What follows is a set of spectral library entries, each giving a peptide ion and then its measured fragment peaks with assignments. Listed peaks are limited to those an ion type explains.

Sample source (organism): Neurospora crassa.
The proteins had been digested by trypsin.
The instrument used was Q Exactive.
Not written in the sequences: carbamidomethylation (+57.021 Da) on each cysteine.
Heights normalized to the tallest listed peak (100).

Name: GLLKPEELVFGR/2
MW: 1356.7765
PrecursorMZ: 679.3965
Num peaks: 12
120.0810 19 immonium F
143.1180 14 a2
171.1130 16 b2
175.1190 17 y1
356.1470 8 int(PEE)
379.2090 5 y3
469.2300 9 int(PEEL)
478.2780 5 y4
591.3630 8 y5
720.4060 11 y6
946.5010 100 y8
1074.5980 9 y9
Confidence in the match: 99%

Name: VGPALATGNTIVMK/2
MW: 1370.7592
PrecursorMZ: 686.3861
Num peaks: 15
129.1030 66 a2
130.0870 29 y1-17
147.1130 63 y1
226.1190 100 int(GPA)
254.1500 32 b3
278.1540 40 y2
282.1820 32 int(PAL)
297.1940 37 a4
325.1880 39 b4
339.2040 26 int(GPAL)
377.2220 45 y3
762.4220 33 y7
863.4690 63 y8
934.5040 97 y9
1047.5909 39 y10
Confidence in the match: 99%